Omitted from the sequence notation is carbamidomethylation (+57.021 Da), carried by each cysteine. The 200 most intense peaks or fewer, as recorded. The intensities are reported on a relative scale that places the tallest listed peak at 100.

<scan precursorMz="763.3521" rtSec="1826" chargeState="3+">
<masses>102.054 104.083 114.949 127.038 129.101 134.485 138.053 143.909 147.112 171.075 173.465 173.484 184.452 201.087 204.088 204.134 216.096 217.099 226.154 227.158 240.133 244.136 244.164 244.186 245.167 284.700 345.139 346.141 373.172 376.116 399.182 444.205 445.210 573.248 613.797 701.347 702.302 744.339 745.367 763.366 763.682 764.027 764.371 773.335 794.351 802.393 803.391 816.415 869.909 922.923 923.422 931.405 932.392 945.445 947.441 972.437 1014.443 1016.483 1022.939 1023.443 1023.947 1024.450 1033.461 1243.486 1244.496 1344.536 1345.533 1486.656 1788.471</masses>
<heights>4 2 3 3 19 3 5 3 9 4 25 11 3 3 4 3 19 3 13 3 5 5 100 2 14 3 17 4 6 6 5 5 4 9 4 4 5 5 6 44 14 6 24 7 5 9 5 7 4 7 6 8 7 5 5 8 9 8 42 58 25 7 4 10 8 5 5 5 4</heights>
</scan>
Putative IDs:
1. TNEVEKTPDEEAEAEKEDPK	99%
Chemical formula: C94H150N24O42
Calculated monoisotopic mass: 2287.0339 Da
Mass error: +0.2 ppm
Matched intensity: 60%
Bond coverage: 12 of 19
Observed mass: 2287.034 Da
Order not fixed by the main ion series: T1-N2, P8-E11, E15-D18
Assignments:
102.05  imm E
129.10  y1-H2O+
147.11  y1+
201.09  int. EA
216.10  b2+
217.10  b2+ isotope
226.15  y2-H2O+
227.16  y2-H2O+ isotope
244.16  y2+
245.17  y2+ isotope
345.14  b3+
346.14  b3+ isotope
373.17  int. KED
444.21  b4+
573.25  b5+
701.35  b6+
745.37  y6+
794.35  y14++
802.39  b7+
803.39  b7+ isotope
816.42  y7+
922.92  y16++
923.42  y16++ isotope
945.45  y8+
1016.48  y9+
1022.94  b18++
1023.44  b18++ isotope
1023.95  b18++ 2nd isotope
1024.45  b18++ 3rd isotope
1486.66  y13+

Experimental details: The sample was taken from Labeo rohita. Recorded for this sample: material: intestine tissue; treatment: vehicle (PBS injection); time: 48 hours post infection. enzyme=trypsin. Instrument used: Orbitrap Fusion. Fragmentation used: HCD.